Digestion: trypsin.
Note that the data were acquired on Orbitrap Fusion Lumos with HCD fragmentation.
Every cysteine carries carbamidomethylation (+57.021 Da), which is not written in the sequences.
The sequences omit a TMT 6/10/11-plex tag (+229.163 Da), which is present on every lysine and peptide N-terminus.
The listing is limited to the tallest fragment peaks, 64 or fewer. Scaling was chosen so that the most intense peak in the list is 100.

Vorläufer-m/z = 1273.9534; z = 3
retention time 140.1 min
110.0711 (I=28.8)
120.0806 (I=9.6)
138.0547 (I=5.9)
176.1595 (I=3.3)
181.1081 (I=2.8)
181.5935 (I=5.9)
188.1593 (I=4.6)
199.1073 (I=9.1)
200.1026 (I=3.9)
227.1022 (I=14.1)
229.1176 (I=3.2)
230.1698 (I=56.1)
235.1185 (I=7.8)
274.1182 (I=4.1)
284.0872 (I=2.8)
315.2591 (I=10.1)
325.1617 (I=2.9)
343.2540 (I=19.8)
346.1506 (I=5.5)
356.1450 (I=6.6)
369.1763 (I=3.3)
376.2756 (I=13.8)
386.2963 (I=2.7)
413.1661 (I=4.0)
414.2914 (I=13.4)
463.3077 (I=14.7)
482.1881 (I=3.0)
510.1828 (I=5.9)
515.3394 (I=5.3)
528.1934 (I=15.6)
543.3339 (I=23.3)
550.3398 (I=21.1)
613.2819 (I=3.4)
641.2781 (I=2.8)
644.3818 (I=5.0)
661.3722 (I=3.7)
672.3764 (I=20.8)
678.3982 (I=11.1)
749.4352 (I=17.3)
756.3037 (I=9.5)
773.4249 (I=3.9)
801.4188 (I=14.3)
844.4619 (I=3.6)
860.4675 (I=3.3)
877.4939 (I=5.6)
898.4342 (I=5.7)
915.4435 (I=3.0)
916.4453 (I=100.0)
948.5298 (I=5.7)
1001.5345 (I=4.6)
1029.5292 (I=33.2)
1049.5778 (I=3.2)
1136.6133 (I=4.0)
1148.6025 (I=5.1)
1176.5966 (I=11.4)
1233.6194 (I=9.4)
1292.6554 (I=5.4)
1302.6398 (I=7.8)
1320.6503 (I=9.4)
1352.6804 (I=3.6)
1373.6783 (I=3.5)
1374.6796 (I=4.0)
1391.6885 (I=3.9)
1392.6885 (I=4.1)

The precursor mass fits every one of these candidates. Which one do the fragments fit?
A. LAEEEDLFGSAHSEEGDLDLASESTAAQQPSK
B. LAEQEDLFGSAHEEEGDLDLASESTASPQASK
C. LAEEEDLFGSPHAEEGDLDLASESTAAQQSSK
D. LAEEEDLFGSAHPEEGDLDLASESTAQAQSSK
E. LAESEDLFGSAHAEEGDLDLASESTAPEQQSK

D fits best. Compare the matched b and y ions: 13 for A, 5 for B, 19 for C, 21 for D and 5 for E.

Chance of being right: 0.99
What each peak is:
immonium H 110.0711
immonium F 120.0806
internal-PE-CO 199.1073
internal-AQ 200.1026
internal-PE 227.1022
internal-DL 229.1176
tag ion 230.1698
internal-HP 235.1185
a1 315.2591
b1 343.2540
internal-PEE 356.1450
y1 376.2756
a2 386.2963
internal-PEEG 413.1661
b2 414.2914
y2 463.3077
a3 515.3394
internal-PEEGD 528.1934
b3 543.3339
y3 550.3398
internal-PEEGDL 641.2781
a4 644.3818
y4-NH3 661.3722
b4 672.3764
y4 678.3982
y5 749.4352
a5 773.4249
b5 801.4188
y6-NH3 860.4675
y6 877.4939
b6-H2O 898.4342
b6 916.4453
y7 948.5298
a7 1001.5345
b7 1029.5292
y8 1049.5778
y9 1136.6133
a8 1148.6025
b8 1176.5966
b9 1233.6194
a10 1292.6554
b10-H2O 1302.6398
b10 1320.6503
y11 1352.6804
b11-H2O 1373.6783
b11-H2O+i 1374.6796
b11 1391.6885
b11+i 1392.6885